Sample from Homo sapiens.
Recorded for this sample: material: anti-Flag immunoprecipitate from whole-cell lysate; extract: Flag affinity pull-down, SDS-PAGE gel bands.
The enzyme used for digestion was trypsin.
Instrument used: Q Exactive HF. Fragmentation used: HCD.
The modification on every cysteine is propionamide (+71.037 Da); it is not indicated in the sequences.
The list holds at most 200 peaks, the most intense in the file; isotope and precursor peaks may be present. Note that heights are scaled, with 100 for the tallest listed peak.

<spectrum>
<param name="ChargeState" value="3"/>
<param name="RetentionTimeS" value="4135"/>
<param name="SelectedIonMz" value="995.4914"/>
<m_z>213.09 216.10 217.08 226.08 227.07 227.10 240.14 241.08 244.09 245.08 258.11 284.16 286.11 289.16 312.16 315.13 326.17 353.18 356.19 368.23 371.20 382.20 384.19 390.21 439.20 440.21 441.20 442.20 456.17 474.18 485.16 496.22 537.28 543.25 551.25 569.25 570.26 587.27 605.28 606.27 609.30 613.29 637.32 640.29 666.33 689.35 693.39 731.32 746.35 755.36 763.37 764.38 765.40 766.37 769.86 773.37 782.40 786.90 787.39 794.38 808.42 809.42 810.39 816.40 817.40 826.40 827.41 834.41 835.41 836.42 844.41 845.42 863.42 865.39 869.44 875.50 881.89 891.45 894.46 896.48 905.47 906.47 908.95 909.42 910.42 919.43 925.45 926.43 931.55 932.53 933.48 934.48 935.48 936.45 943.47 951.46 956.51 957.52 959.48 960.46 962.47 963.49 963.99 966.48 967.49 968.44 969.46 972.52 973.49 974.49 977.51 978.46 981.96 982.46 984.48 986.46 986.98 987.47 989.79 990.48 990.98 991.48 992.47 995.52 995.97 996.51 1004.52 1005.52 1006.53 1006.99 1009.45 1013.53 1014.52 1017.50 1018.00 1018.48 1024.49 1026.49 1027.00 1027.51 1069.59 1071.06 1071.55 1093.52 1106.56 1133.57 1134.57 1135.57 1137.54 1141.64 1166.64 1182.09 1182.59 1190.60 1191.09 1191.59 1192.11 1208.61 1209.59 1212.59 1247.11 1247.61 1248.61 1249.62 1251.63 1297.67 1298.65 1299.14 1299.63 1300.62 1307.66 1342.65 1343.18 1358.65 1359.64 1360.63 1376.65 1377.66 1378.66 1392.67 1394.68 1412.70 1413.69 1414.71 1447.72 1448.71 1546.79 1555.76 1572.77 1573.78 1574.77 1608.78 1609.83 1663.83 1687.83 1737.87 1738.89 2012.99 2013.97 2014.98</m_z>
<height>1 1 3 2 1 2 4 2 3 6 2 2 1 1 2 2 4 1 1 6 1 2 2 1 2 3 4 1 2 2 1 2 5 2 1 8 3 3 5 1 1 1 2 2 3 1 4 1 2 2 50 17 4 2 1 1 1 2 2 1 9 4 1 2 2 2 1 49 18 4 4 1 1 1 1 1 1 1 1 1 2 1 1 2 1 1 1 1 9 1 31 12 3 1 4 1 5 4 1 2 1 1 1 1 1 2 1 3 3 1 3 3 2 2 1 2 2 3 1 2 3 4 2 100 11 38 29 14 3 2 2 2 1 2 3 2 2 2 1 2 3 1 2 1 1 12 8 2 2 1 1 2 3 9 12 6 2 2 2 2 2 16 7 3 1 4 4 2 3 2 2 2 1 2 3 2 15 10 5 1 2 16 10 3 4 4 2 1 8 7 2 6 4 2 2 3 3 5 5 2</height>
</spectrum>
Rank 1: LSTSSEPAAKPEVDPVENEAVAPEFTNR, probability 0.99
PTMs: none; Formula: C128H202N34O48; Calculated monoisotopic mass: 2983.4411 Da; Precursor mass error: +3.8 ppm; Explained intensity: 56%; Backbone bonds with an ion: 19 of 27; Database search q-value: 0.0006; From protein: Large ribosomal subunit protein uL18m (MRPL18, Q9H0U6); Protein positions: 24-51; Organism: Homo sapiens; Neutral mass: 2983.452 Da; Termini: one end was not made by the enzyme
Peaks accounted for: 289.16 is y2 | 390.21 is y3 | 537.28 is y4 | 666.33 is y5 | 763.37 is y6 | 382.20 is y6^2 | 834.41 is y7 | 933.48 is y8 | 1004.52 is y9 | 1133.57 is y10 | 1247.61 is y11 | 1376.65 is y12 | 1572.77 is y14 | 786.90 is y14^2 | 1687.83 is y15 | 2012.99 is y18 | 1006.99 is y18^2 | 1106.56 is y20^2 | 1190.60 is y22^2 | 1298.65 is y24^2 | 1392.67 is y26^2 | 605.28 is b6 | 773.37 is b8 | 844.41 is b9 | 1297.67 is b13 | 1412.70 is b14 | 1737.87 is b17 | 869.44 is b17^2 | 990.98 is b19^2 | 1026.49 is b20^2 | 746.35 is y6-NH3 | 816.40 is y7-H2O | 817.40 is y7-NH3 | 1358.65 is y12-H2O | 1359.64 is y12-NH3 | 1555.76 is y14-NH3 | 1182.09 is y22-NH3^2 | 284.16 is b3-H2O | 371.20 is b4-H2O | 587.27 is b6-H2O | 755.36 is b8-H2O | 826.40 is b9-H2O | 1394.68 is b14-H2O | 981.96 is b19-H2O^2 | 1017.50 is b20-H2O^2 | 1018.00 is b20-NH3^2 | 213.09 is DP internal | 216.10 is TN internal | 217.08 is SE internal | 226.08 is EN-H2O internal | 227.10 is EP internal | 240.14 is PAA internal | 244.09 is EN internal | 312.16 is VDP internal | 315.13 is NEA internal | 326.17 is PEV internal | 368.23 is PAAK internal | 440.21 is PVEN internal | 441.20 is PEVD internal | 637.32 is PEVDPV internal | 640.29 is PVENEA internal | 442.20 is PEVD internal isotope | 764.38 is y6 isotope | 787.39 is y14^2 isotope | 827.41 is b9-H2O isotope | 835.41 is y7 isotope | 836.42 is y7 2nd isotope | 845.42 is b9 isotope | 934.48 is y8 isotope | 935.48 is y8 2nd isotope | 982.46 is b19-H2O^2 isotope | 991.48 is b19^2 isotope | 1005.52 is y9 isotope | 1006.53 is y9 2nd isotope | 1134.57 is y10 isotope | 1135.57 is y10 2nd isotope | 1182.59 is y22-NH3^2 isotope | 1248.61 is y11 isotope | 1249.62 is y11 2nd isotope | 1299.14 is y24^2 isotope | 1299.63 is y24^2 2nd isotope | 1377.66 is y12 isotope | 1378.66 is y12 2nd isotope | 1413.69 is b14 isotope | 1414.71 is b14 2nd isotope | 1573.78 is y14 isotope | 1574.77 is y14 2nd isotope | 1738.89 is b17 isotope